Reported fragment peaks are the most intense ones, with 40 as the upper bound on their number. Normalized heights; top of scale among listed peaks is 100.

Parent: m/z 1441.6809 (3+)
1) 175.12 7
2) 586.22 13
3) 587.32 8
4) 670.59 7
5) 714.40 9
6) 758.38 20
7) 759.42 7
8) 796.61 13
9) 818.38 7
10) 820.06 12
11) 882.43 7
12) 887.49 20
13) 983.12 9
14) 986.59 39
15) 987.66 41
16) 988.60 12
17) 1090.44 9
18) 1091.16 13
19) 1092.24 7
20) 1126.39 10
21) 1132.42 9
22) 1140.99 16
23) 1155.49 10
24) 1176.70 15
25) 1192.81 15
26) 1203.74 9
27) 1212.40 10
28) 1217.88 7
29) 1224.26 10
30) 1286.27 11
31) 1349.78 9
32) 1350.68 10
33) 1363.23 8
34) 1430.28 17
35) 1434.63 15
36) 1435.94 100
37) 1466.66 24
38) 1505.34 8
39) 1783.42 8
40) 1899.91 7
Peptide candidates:
#1 EMQENDASMRDVVFNYLHATAFQGTPLAQAVEGPSENVR at M+1 (75%)
#2 EMQENDASMRDVVFN[+0.9840]YLHATAFQGTPLAQAVEGPSENVR (5%)
Observed mass: 4322.021 Da (M+1 peak)
Fragment assignments for the leading candidate:
1) 175.12 7 y1
2) 586.22 13 y5-H2O
3) 587.32 8 unassigned
4) 670.59 7 unassigned
5) 714.40 9 unassigned
6) 758.38 20 y7
7) 759.42 7 y7 M+1
8) 796.61 13 unassigned
9) 818.38 7 b7
10) 820.06 12 unassigned
11) 882.43 7 unassigned
12) 887.49 20 y8
13) 983.12 9 unassigned
14) 986.59 39 y9
15) 987.66 41 unassigned
16) 988.60 12 unassigned
17) 1090.44 9 b18++ or y30-H2O+++
18) 1091.16 13 unassigned
19) 1092.24 7 unassigned
20) 1126.39 10 b19++
21) 1132.42 9 unassigned
22) 1140.99 16 y22++
23) 1155.49 10 unassigned
24) 1176.70 15 b20++
25) 1192.81 15 y33+++ or b10
26) 1203.74 9 unassigned
27) 1212.40 10 b21++
28) 1217.88 7 unassigned
29) 1224.26 10 unassigned
30) 1286.27 11 unassigned
31) 1349.78 9 b23++
32) 1350.68 10 b37+++
33) 1363.23 8 unassigned
34) 1430.28 17 unassigned
35) 1434.63 15 unassigned
36) 1435.94 100 unassigned
37) 1466.66 24 y14
38) 1505.34 8 unassigned
39) 1783.42 8 unassigned
40) 1899.91 7 y18

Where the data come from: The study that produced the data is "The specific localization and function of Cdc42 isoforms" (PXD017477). Material from Homo sapiens was analysed. The study asks whether the two splice isoforms of CDC42, the ubiquitous (CDC42u) and the brain isoform (CDC42b), bind different partners. GFP-tagged constitutively active forms of each isoform, and a GFP-only control, were expressed in HEK cells and pulled down with GFP-Trap beads. Co-precipitated proteins were identified by LC-MS/MS with 4 replicates per condition. Experimental condition: strain: HEK; material: cell lysate; extract: GFP-Trap immunoprecipitation, on-bead trypsin/LysC digest; time: 2 days after transfection. Peptides were generated by digestion with trypsin. Fragmentation: HCD; instrument: Orbitrap Fusion. MS2 resolution: low (0.5 m/z tolerance).